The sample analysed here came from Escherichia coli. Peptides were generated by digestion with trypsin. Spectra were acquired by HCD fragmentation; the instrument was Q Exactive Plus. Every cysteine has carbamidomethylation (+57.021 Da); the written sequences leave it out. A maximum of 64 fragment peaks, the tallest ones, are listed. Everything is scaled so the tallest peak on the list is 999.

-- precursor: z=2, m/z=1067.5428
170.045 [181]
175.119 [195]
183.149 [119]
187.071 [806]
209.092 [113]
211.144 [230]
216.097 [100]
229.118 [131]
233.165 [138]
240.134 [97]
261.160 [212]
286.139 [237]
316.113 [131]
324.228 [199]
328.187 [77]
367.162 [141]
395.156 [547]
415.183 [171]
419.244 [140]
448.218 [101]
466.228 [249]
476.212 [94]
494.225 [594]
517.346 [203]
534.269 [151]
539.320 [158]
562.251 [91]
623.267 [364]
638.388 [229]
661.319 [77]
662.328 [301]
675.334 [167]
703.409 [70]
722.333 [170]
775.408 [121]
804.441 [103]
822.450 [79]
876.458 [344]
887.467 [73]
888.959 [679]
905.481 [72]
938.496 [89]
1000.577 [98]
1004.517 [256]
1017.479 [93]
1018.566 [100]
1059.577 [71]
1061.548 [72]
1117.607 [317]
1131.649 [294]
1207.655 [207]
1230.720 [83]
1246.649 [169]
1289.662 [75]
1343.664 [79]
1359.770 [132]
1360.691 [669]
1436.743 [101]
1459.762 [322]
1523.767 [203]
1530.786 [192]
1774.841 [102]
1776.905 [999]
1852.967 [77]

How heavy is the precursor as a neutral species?
The m/z less the proton mass (1.00728), all multiplied by 2, is 2133.071 Da.

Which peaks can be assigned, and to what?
{"y1 +R": 175.119, "y3 +ML": 419.244, "y4 +D": 534.269, "y5 +Q": 662.328, "y6 +I": 775.408, "y7 +T": 876.458, "y8 +Q": 1004.517, "y9 +L": 1117.607, "y10 +E": 1246.649, "y11 +N": 1360.691, "y12 +V": 1459.762, "y13 +A": 1530.786, "y15 +DE": 1774.841, "b2 +IF": 261.160, "b6": 675.334, "b9 +VNE": 1017.479, "y11-NH3": 1343.664, "a2": 233.165, "DEA internal": 316.113, "VDEA internal": 415.183}

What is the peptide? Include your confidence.
1) IFVDEAVNELQTIQDMLR 99%

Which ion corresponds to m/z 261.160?
That peak, m/z 261.160, is b2: the first 2 residues (IF), charge 1+.